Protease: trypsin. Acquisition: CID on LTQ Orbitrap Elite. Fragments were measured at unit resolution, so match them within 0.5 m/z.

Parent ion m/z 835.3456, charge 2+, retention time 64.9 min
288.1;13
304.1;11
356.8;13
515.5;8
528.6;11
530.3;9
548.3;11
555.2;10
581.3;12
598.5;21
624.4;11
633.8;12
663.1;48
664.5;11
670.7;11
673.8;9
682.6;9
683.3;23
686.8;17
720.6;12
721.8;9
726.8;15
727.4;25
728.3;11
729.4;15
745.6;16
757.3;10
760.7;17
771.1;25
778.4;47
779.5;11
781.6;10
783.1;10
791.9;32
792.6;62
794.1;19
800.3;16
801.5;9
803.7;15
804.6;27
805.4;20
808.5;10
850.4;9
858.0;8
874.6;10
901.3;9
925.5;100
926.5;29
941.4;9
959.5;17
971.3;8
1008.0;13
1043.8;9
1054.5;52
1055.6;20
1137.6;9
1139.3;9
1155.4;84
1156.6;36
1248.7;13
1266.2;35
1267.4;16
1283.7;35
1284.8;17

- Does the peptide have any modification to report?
  No modification to report.

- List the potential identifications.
  GTEVQTEFDDEDER 99%

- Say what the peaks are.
  304.1: y_2, 548.3: y_4, 663.1: y_5, 778.4: y_6, 925.5: y_7, 1054.5: y_8, 1155.4: y_9, 1283.7: y_10, 288.1: b_3, 515.5: b_5, 745.6: b_7, 530.3: y_4-H2O, 1137.6: y_9-H2O, 598.5: b_6-H2O, 727.4: b_7-H2O, 874.6: b_8-H2O, 728.3: b_7-H2O+i, 779.5: y_6+i, 926.5: y_7+i, 1055.6: y_8+i, 1156.6: y_9+i, 1284.8: y_10+i

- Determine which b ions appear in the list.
  b3, b5 and b7.

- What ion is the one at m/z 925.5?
  mz=925.5; ion=y_7; description=the last 7 residues (FDDEDER), charge 1+

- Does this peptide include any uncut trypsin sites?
  Zero.